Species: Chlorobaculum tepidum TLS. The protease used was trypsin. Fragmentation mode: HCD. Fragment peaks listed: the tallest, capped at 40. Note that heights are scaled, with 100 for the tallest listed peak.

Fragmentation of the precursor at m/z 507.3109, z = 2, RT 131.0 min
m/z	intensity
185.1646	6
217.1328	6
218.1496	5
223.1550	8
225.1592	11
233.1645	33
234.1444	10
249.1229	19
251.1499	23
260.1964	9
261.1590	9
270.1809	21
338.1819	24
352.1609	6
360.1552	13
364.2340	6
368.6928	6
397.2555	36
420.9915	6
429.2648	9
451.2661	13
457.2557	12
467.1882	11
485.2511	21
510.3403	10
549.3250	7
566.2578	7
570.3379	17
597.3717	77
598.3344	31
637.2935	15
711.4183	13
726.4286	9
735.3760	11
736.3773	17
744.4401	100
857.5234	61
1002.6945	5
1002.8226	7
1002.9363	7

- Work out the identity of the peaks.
  260.1964 (y2) | 397.2555 (y3) | 510.3403 (y4) | 597.3717 (y5) | 744.4401 (y6) | 857.5234 (y7) | 429.2648 (y7++) | 270.1809 (b3) | 726.4286 (y6-H2O) | 223.1550 (internal-LH-CO) | 233.1645 (internal-LF-CO) | 251.1499 (internal-LH) | 261.1590 (internal-LF) | 338.1819 (internal-SLH) | 364.2340 (internal-LHL) | 451.2661 (internal-SLHL) | 485.2511 (internal-FSLH)

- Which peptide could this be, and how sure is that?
    GVLFSLHLK | 0.99

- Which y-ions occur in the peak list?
  y2, y3, y4, y5, y6 and y7.

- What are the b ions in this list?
  b3.

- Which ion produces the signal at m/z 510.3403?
  m/z 510.3403: y4, the last 4 residues (LHLK), charge 1+.

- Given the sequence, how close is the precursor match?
  The calculated m/z is 507.3108, so the error is +0.3 ppm.